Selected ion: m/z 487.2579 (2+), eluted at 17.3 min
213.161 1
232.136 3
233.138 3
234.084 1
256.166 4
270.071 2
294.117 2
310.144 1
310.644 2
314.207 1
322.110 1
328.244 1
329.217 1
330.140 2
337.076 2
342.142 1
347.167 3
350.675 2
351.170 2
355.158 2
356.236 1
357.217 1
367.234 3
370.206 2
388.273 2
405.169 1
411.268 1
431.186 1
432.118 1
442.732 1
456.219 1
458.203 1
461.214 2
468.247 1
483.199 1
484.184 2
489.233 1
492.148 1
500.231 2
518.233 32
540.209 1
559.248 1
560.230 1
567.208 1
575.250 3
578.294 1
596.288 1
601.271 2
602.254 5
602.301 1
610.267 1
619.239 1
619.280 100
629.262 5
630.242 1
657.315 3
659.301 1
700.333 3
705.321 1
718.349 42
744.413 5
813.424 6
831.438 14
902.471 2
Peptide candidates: {"AALVTGNDGR": 0.99}
Chemical formula: C39H68N14O15; Theoretical neutral mass: 972.4989 Da; Explained intensity: 74%; Backbone bonds with an ion: 7 of 9; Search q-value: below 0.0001; Species: Caulobacter vibrioides; Order taken from the database: D8-R10
Fragment annotation: 619.280 [y6] | 718.349 [y7] | 518.233 [y5] | 831.438 [y8] | 813.424 [y8-H2O] | 602.254 [y6-NH3] | 256.166 [b3] | 700.333 [y7-H2O] | 347.167 [y3] | 330.140 [y3-NH3] | 902.471 [y9] | 350.675 [y7-H2O(2+)] | 601.271 [y6-H2O] | 461.214 [y4] | 213.161 [LV internal] | 314.207 [LVT internal] | 442.732 [y9-H2O(2+)] | 310.144 [y6(2+)]

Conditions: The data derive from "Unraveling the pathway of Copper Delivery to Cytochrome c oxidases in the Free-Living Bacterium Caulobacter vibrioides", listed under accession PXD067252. Sample source (organism): Caulobacter vibrioides NA1000. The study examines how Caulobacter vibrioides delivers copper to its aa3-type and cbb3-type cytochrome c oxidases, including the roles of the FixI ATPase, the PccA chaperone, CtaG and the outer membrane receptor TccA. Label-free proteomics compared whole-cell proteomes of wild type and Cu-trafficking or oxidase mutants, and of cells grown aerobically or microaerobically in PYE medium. Conditions of this sample: strain: NA1000; material: whole cells. Digestion enzyme: trypsin. Data were collected on timsTOF Pro.